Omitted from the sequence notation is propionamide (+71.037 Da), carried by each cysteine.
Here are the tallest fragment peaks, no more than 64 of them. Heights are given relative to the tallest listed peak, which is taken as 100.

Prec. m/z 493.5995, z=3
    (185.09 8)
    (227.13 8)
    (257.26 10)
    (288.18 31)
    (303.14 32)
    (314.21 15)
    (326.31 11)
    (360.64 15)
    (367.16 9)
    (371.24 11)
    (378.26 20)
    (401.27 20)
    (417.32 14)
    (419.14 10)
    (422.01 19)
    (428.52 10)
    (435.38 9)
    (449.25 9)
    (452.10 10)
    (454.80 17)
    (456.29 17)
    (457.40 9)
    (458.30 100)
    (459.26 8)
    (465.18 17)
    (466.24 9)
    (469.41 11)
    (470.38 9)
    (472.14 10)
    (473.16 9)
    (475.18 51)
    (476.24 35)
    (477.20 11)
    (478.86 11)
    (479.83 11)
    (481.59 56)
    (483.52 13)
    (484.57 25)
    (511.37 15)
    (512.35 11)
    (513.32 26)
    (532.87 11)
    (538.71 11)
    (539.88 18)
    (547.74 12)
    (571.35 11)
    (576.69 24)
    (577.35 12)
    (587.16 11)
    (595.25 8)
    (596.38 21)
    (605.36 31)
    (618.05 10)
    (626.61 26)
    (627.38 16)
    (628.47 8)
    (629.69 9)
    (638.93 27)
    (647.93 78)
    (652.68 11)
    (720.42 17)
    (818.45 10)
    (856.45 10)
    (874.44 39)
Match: ALSLADTSDFGILR 0.99
PTMs: none; Formula: C65H107N17O22; Calculated mass: 1477.7777 Da; Precursor mass error: -0.7 ppm; Backbone bonds with an ion: 9 of 13; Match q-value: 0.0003; Residues the ladder does not order: A1-L2, S3-L4, T7-S8, L13-R14
Marked peaks:
- 185.09: b2
- 288.18: y2
- 303.14: y5++
- 401.27: y3
- 454.80: y8++
- 456.29: b5
- 458.30: y4
- 459.26: y4 iso1
- 511.37: b10++
- 539.88: b11++
- 547.74: y10++
- 571.35: b6
- 596.38: b12++
- 605.36: y5
- 647.93: y12++
- 720.42: y6
- 874.44: b9

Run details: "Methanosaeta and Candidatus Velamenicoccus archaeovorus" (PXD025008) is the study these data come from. Recorded for this sample: run type: fraction series; organism: Methanosaeta and Candidatus Velamenicoccus archaeovorus (enrichment culture); material: cells; medium: methanogenic medium with limonene as carbon source; fraction: gel slice 10. The digestion used trypsin. Run on LTQ Orbitrap Velos, fragmented with CID. Fragment tolerance: 0.5 m/z.